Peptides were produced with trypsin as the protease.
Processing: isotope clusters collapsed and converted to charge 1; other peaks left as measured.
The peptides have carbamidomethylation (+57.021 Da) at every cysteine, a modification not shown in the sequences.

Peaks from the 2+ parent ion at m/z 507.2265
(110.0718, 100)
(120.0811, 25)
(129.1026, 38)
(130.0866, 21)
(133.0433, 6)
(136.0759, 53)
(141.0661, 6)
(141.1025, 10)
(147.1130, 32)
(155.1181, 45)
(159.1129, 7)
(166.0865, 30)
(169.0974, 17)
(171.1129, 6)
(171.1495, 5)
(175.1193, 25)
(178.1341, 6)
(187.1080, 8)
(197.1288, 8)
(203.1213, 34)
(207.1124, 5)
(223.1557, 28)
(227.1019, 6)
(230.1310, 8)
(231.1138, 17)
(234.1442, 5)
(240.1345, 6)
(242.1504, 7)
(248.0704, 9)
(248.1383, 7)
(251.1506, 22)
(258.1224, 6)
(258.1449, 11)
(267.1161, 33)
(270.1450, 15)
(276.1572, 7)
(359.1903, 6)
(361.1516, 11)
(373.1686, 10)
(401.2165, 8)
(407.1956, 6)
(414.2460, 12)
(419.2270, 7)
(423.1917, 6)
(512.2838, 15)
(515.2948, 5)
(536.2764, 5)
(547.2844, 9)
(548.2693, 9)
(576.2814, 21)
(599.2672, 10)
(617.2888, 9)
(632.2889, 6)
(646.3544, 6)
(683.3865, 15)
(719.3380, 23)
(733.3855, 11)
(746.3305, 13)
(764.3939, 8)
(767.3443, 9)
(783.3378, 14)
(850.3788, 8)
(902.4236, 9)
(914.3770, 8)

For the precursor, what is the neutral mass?
First m/z − 1.00728, then × 2: 1012.438 Da.

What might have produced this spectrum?
* VMSCLM[Oxidation]EK | near certain, 99%

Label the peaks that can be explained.
y1 147.1130 | y2 276.1572 | y3 423.1917 | y4 536.2764 | y6 783.3378 | y7 914.3770 | b2 231.1138 | y1-H2O 129.1026 | y1-NH3 130.0866 | y2-H2O 258.1449 | y3-CH4SO 359.1903 | y6-CH4SO 719.3380 | y7-CH4SO 850.3788 | a2 203.1213 | imm(C(cam)) 133.0433

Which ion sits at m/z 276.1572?
You are looking at y2 at m/z 276.1572, which corresponds to the last 2 residues (EK), charge 1+.

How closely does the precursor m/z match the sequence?
The calculated m/z equals 507.2269; accordingly, the error equals -0.7 ppm.

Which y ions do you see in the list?
y1, y2, y3, y4, y6 and y7.